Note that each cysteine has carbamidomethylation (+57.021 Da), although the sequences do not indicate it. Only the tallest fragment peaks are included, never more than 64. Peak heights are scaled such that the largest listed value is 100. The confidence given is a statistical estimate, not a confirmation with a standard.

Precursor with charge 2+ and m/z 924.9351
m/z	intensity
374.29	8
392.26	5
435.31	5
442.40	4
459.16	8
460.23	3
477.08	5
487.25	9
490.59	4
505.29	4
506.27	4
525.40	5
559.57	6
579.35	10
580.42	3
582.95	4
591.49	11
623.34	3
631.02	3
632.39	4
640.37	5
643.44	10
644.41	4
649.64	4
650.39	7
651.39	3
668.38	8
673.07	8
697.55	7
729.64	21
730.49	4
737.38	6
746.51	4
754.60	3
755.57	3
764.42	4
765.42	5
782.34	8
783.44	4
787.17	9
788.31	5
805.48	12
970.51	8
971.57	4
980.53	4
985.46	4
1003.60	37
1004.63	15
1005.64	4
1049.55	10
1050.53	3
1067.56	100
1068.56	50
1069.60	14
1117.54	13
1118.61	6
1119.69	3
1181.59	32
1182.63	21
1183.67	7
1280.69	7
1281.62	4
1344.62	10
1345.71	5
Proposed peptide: EFDLYNPTPEHAM[+15.9949]LR
How sure: high, 99%
Modified residues: oxidation on M13; Formula: C82H121N21O26S; Mass error: +2.4 ppm; Intensity explained: 63%; Bond coverage: 10 of 14; Observed mass: 1847.856 Da
Labelled peaks: 1067.56 y9, 1068.56 y9 isotope, 1181.59 y10, 729.64 y12²⁺, 1182.63 y10 isotope, 591.49 y10²⁺, 1344.62 y11, 1049.55 y9-H2O or a9, 643.44 y5, 787.17 y13²⁺, 487.25 b4-H2O, 782.34 b6, 673.07 y11²⁺, 374.29 b3-H2O, 970.51 y8, 668.38 b5, 650.39 b5-H2O, 1345.71 y11 isotope, 435.31 y3, 765.42 b6-NH3, 392.26 b3, 640.37 a5, 506.27 y4, 764.42 b6-H2O, 783.44 b6 isotope, 505.29 b4, 644.41 y5 isotope, 980.53 b8, 971.57 y8 isotope, 651.39 b5-H2O isotope

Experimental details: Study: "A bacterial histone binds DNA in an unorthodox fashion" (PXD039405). Experimental condition: organism: Bdellovibrio bacteriovorus; material: cells; extract: sucrose gradient top fraction (soluble cytosolic proteins); method: LTQ Orbitrap Velos, CID, 120 min stepped gradient. The digesting enzyme was trypsin. How were the ions fragmented? By CID. The fragment scans are low resolution (about ±0.5 m/z).